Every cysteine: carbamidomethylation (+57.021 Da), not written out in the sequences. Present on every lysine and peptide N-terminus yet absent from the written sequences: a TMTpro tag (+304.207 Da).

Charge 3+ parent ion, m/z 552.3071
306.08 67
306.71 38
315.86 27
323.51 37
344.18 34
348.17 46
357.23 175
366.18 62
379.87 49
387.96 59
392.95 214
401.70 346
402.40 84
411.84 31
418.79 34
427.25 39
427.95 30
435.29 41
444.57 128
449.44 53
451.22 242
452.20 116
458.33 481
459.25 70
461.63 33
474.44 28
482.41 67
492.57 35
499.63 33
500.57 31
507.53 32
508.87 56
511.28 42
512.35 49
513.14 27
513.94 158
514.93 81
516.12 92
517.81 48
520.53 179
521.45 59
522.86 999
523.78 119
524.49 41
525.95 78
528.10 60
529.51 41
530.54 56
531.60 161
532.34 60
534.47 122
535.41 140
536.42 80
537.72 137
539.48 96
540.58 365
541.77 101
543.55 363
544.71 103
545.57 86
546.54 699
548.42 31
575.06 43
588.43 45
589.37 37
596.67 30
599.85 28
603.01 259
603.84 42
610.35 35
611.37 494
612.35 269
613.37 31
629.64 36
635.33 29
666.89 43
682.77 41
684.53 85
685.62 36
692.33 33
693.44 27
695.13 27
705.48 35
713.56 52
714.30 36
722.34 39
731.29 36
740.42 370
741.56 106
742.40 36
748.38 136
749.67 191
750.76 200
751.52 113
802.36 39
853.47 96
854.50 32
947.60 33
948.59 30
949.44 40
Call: SHTTALECK (confident, 99%)
Formula: C58[13C]14H121N15[15N]4O22S; Explained intensity: 42%; Cleavages seen: 4 of 8
Interpreted peaks: b4-18(2+) (357.23); b5-18(2+) (392.95); b5(2+) (401.70); y1 (451.22); b6(2+) (458.33); b7(2+) (522.86); parent-18(3+) (546.54); b8(2+) (603.01); y2 (611.37); y3 (740.42); y3 13C (741.56); b5 (802.36); y4 (853.47); y4 13C (854.50)

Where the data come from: The material is from Homo sapiens. Experimental condition: strain: HEK293A; material: cells; extract: streptavidin pulldown of biotinylated proteins; multiplexed conditions: Galphaq(Q209L)-TurboID, Galphaq(wild type)-TurboID, TurboID-CaaX control. The protease here was trypsin. Instrument used: Orbitrap Fusion. Fragmentation used: CID. Fragment m/z values are accurate only to about 0.5.